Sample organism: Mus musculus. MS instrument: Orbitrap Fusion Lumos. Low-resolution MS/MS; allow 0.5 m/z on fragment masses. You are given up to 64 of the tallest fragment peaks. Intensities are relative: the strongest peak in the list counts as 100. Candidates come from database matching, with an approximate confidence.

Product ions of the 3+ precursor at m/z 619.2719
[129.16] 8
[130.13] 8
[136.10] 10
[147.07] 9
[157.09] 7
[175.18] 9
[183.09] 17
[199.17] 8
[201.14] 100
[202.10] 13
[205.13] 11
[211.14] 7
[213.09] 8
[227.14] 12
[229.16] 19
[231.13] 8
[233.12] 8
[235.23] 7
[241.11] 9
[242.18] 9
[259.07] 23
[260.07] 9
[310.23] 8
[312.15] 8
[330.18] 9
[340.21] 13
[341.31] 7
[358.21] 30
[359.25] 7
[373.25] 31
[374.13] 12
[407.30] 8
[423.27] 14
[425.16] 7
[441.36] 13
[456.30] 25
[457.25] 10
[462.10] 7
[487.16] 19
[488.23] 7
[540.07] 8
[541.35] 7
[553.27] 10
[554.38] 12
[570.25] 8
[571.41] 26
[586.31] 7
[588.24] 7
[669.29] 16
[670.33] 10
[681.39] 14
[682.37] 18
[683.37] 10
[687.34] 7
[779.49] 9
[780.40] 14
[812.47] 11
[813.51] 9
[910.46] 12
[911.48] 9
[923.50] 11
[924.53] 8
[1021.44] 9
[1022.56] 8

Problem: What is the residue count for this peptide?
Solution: It has 15 residues.

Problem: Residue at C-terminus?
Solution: Lysine, K.

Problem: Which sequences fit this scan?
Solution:
- DLEEVTMQLQDT[Phospho]PEK [0.99]

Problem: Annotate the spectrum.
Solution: 147.07 y1; 373.25 y3; 554.38 y4; 669.29 y5; 910.46 y7; 229.16 b2; 358.21 b3; 487.16 b4; 586.31 b5; 687.34 b6; 129.16 y1-H2O; 456.30 y4-H3PO4; 812.47 y7-H3PO4; 1021.44 y8-NH3; 211.14 b2-H2O; 340.21 b3-H2O; 201.14 a2; 330.18 a3; 359.25 b3 M+1; 457.25 y4-H3PO4 M+1; 488.23 b4 M+1

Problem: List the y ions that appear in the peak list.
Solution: y1, y3, y4, y5 and y7.

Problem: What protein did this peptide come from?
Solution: Gamma-aminobutyric acid type B receptor subunit 2 (Gabbr2, Q80T41), residues 807 to 821.

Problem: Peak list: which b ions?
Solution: b2, b3, b4, b5 and b6.